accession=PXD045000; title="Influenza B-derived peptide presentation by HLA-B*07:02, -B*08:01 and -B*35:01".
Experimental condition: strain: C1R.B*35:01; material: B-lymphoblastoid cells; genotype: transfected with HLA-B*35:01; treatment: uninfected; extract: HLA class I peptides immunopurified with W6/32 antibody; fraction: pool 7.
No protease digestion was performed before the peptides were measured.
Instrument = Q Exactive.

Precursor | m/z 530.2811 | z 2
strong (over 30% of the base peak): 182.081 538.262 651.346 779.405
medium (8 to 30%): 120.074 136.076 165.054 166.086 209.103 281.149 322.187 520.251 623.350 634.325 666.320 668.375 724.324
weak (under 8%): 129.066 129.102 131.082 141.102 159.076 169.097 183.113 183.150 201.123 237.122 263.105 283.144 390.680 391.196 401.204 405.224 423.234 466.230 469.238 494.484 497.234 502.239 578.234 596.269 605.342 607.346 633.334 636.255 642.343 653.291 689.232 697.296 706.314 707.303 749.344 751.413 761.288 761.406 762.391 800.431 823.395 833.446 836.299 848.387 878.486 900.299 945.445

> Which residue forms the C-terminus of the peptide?
That is tyrosine (Y).

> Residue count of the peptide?
A total of 9 residues.

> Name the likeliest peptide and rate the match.
HAITDIQVY
Confidence: 99%

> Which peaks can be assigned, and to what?
136.076 is imm. Y | 182.081 is y1 | 209.103 is b2 | 281.149 is y2 | 322.187 is b3 | 391.196 is y3-H2O | 401.204 is int(AITD) | 405.224 is b4-H2O | 423.234 is b4 | 520.251 is b5-H2O | 538.262 is b5 | 623.350 is a6 | 633.334 is b6-H2O | 651.346 is b6 | 751.413 is a7 | 779.405 is b7 | 833.446 is y7-H2O